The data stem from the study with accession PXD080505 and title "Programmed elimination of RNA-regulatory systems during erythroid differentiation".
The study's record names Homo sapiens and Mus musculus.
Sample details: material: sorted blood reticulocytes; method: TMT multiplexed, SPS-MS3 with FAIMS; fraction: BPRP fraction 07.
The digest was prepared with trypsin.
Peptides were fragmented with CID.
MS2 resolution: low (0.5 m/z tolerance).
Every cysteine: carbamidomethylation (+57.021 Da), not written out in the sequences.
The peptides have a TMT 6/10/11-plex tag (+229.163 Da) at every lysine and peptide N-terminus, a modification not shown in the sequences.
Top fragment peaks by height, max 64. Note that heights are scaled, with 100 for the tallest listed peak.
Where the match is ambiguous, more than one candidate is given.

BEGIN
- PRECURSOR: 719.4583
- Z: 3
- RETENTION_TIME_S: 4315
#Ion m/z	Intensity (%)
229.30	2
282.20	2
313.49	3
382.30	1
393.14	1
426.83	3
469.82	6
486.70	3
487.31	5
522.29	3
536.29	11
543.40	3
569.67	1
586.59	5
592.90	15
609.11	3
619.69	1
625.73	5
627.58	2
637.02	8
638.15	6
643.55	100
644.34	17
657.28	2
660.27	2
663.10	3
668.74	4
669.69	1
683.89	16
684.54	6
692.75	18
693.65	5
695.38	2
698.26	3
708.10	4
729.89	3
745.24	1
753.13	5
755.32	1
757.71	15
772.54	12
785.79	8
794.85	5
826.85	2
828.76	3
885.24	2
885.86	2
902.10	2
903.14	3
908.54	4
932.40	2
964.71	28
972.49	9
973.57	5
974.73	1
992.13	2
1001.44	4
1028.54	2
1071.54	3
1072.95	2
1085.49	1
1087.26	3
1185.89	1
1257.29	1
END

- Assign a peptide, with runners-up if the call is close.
  KLGGSAVISLEGKPL
Estimated confidence: confident, 99%

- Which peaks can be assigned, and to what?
  229.30 [y(2)], 536.29 [b(7)^2], 543.40 [y(8)^2], 586.59 [y(3)], 592.90 [y(9)^2 or b(8)^2], 643.55 [y(4)], 663.10 [y(11)-18^2], 683.89 [b(10)-18^2], 757.71 [b(3) or b(11)^2], 772.54 [y(5)], 785.79 [y(14)^2], 964.71 [b(13)^2], 972.49 [y(7) or b(6)]

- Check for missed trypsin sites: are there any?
  The missed-cleavage count is 1, with no cut after K1.